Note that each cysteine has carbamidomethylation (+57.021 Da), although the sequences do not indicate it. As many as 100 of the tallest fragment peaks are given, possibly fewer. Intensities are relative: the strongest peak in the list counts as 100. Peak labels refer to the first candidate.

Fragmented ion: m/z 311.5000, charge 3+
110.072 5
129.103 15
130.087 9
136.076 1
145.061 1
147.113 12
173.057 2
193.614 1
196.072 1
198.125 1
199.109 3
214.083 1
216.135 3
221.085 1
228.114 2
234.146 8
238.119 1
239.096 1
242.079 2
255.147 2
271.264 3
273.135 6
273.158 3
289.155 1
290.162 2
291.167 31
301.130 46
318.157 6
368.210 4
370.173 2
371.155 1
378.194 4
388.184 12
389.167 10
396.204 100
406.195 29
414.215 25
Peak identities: y1 +K = 147.11, y2 +S = 234.15, y3 +G = 291.17, y4 +N(+0.98) = 406.20, b2 +HY = 301.13, b3 +I = 414.22, y1-H2O = 129.10, y1-NH3 = 130.09, y2-H2O = 216.14, y3-H2O = 273.16, y4-H2O = 388.18, y4-NH3 = 389.17, b3-H2O = 396.20, b4-H2O(2+) = 255.15, a2 = 273.14, internal-GS = 145.06, internal-N(+0.98)G = 173.06, immonium H = 110.07, immonium Y = 136.08
Putative peptide: HYILN(+0.98)GSK
Assignment confidence: 0.99
Competing matches: none found
PTMs: deamidation on N5; Mass error: +2.0 ppm; Measured neutral mass: 931.478 Da; Residues the ladder does not order: H1-Y2

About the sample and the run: The sample analysed here came from Homo sapiens. Fragmentation: HCD.